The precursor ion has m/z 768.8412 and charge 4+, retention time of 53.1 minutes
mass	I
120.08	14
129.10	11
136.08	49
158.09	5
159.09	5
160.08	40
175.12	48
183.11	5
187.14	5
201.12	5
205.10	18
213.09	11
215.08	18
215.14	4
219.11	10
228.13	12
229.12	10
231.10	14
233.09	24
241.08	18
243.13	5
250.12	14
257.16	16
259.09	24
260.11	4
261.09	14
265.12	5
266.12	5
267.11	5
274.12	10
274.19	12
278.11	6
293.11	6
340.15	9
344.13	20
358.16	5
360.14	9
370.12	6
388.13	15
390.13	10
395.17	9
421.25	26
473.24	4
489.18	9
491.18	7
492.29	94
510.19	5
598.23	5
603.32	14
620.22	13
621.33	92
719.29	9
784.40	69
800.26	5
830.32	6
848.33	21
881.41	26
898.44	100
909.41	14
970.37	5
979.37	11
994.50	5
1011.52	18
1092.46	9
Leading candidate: MTEEEVEMLVAGHEDSNGCINYEAFVR [very strong, 99%]
Formula: C129H198N34O47S3 | Mass error: +1.5 ppm | Matched intensity: 88% | Bond coverage: 15 of 26 | Protein: Myosin light polypeptide 6 (Myl6, Q60605) | Neutral mass: 3071.336 Da
Interpreted peaks:
  120.08 imm. F
  136.08 imm. Y
  158.09 y1-NH3
  175.12 y1
  201.12 internal-EV-CO
  205.10 a2
  213.09 internal-TE-H2O
  215.08 b2-H2O
  219.11 internal-AF
  228.13 internal-IN
  229.12 internal-EV
  231.10 internal-TE
  233.09 b2
  241.08 internal-EE-H2O
  250.12 internal-NY-CO
  257.16 y2-NH3
  259.09 internal-EE
  261.09 internal-EM
  265.12 internal-YE-CO
  266.12 internal-AGH
  267.11 internal-HE
  274.19 y2
  278.11 internal-NY
  293.11 internal-YE
  340.15 internal-EEV-H2O
  344.13 b3-H2O
  358.16 internal-EEV
  360.14 internal-TEE
  370.12 internal-EEE-H2O
  388.13 internal-EEE
  395.17 internal-AGHE
  421.25 y3
  473.24 internal-VEML
  489.18 internal-TEEE
  491.18 b4
  492.29 y4
  603.32 y5-H2O
  620.22 b5
  621.33 y5
  719.29 b6
  784.40 y6
  830.32 b7-H2O
  848.33 b7
  881.41 y7-NH3
  898.44 y7
  979.37 b8
  994.50 y8-NH3
  1011.52 y8
  1092.46 b9

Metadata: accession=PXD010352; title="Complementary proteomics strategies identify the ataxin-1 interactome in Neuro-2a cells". Source organism: Mus musculus. The study maps proximal and interacting proteins of polyglutamine-expanded ataxin-1[85Q] in mouse Neuro-2a neuroblastoma cells, using BioID proximity biotinylation and GFP-trap affinity purification, under control conditions and after arsenite stress. Background proteins came from untransfected cells (BioID) or GFP-only cells (GFP-trap), with biological triplicates. The enzyme used for digestion was trypsin. Instrument of acquisition: Q Exactive.